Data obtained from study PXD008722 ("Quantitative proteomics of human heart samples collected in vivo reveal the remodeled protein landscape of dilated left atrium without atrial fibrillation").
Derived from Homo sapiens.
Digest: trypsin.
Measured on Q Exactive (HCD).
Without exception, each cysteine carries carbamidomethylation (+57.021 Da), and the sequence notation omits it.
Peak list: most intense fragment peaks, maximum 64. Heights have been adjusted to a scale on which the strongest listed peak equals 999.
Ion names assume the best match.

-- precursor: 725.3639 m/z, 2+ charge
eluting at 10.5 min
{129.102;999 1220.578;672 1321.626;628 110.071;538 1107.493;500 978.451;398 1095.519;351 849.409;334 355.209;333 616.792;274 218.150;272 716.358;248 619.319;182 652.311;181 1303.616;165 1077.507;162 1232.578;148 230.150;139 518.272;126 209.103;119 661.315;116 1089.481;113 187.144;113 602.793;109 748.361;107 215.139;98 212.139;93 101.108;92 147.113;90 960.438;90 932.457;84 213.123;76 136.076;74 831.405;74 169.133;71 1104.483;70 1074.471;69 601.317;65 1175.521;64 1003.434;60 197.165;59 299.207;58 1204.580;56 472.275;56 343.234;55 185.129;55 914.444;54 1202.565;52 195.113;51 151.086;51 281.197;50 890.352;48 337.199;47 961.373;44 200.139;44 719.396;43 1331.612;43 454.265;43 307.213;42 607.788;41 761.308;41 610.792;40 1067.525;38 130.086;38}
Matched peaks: 147.113: y1 +K | 218.150: y2 +A | 355.209: y3 +H | 518.272: y4 +Y | 619.319: y5 +T | 748.361: y6 +E | 849.409: y7 +T | 978.451: y8 +E | 1107.493: y9 +E | 1220.578: y10 +L | 610.792: y10^2 | 1321.626: y11 +T | 661.315: y11^2 | 230.150: b2 +KT | 343.234: b3 +L | 472.275: b4 +E | 601.317: b5 +E | 831.405: b7 +TE | 932.457: b8 +T | 1095.519: b9 +Y | 1232.578: b10 +H | 616.792: b10^2 | 1303.616: b11 +A | 652.311: b11^2 | 129.102: y1-18 | 130.086: y1-17 | 200.139: y2-18 | 337.199: y3-18 | 960.438: y8-18 | 1089.481: y9-18 | 1202.565: y10-18 | 212.139: b2-18 | 213.123: b2-17 | 454.265: b4-18 | 914.444: b8-18 | 1077.507: b9-18 | 607.788: b10-18^2 | 101.108: a1 | 1067.525: a9 | 1204.580: a10 | 716.358: precursor-18^2 | 187.144: int TL-28 | 209.103: int HA | 215.139: int TL | 110.071: imm(H) | 136.076: imm(Y)
Proposed peptides: {"KTLEETETYHAK": "99%"}
Formula: C63H100N16O23; Theoretical neutral mass: 1448.7147 Da; Precursor mass error: -1.0 ppm; Matched intensity: 89%; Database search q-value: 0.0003; Source protein: Myomesin-1 (MYOM1, P52179); Neutral mass: 1448.713 Da